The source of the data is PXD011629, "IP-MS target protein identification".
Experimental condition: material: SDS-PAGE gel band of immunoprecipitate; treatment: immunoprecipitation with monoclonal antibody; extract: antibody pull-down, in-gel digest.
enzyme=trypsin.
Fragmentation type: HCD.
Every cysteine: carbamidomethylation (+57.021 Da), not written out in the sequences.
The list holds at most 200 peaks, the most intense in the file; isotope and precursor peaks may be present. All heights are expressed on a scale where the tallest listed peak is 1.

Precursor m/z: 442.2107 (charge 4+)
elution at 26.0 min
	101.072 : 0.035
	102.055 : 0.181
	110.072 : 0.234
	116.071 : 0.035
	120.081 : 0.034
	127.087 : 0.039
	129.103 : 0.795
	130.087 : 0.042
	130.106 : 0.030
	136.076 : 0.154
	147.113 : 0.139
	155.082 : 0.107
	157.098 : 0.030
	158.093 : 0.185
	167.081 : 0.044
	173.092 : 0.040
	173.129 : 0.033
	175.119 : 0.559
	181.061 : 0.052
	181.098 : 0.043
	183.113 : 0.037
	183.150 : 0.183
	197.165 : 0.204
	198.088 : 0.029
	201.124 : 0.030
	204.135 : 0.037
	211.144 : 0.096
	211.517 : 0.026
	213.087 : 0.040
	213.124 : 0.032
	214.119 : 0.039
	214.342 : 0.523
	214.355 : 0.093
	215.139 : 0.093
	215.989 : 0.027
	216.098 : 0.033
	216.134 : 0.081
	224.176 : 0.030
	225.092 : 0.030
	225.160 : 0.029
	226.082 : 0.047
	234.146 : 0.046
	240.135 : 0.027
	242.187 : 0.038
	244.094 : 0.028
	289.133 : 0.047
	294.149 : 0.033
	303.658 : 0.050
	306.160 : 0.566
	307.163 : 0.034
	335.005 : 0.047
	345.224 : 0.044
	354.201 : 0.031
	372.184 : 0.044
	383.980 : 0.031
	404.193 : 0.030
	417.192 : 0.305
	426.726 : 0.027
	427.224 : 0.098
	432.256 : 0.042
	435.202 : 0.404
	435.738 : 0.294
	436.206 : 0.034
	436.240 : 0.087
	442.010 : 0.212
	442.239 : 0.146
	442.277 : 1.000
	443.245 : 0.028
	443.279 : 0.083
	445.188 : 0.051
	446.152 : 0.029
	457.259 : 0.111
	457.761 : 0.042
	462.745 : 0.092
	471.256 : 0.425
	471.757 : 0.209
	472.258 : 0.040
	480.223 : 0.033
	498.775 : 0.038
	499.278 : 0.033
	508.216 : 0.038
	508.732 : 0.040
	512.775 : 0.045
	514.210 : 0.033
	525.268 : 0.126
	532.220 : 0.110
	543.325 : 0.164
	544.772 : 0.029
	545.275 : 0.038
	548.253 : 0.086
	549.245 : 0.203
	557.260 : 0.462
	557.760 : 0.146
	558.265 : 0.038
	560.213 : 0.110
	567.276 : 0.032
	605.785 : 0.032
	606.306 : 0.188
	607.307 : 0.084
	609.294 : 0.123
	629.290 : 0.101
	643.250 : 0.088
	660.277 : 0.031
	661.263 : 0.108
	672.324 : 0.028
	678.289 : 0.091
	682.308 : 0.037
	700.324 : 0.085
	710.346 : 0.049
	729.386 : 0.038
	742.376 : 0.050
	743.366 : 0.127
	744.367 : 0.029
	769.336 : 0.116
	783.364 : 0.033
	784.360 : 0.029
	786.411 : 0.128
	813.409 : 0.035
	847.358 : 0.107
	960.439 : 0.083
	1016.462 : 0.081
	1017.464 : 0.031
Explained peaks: y1 +R = 175.119, y2 +M = 306.160, y3 +E = 435.202, y4 +N = 549.245, y5 +E = 678.289, b2 +KI = 242.187, b7++ = 435.738, b8++ +A = 471.256, b9++ +M[Oxidation] = 544.772, b10++ +E = 609.294, y1-NH3 = 158.093, y2-NH3 = 289.133, y3-H2O = 417.192, y4-NH3 = 532.220, y5-H2O = 660.277, y5-NH3 = 661.263, b2-H2O = 224.176, b2-NH3 = 225.160, b3-NH3 = 354.201, b7-NH3++ = 427.224, b8-NH3++ = 462.745, int(VRDA) = 442.239, imm(E) = 102.055, y2 iso1 = 307.163, y3 iso1 = 436.206, b7++ iso1 = 436.240, int(VRDA) iso1 = 443.245, b8++ iso1 = 471.757, b8++ iso2 = 472.258, b9++ iso1 = 545.275
Peptide matches:
1) KIEEVRDAM[Oxidation]ENEMR, near certain, 99%
Mods: oxidation on M9
Formula: C70H120N22O27S2
Calculated mass: 1764.8135 Da
Bonds covered: 8 of 13
Observed mass: 1764.814 Da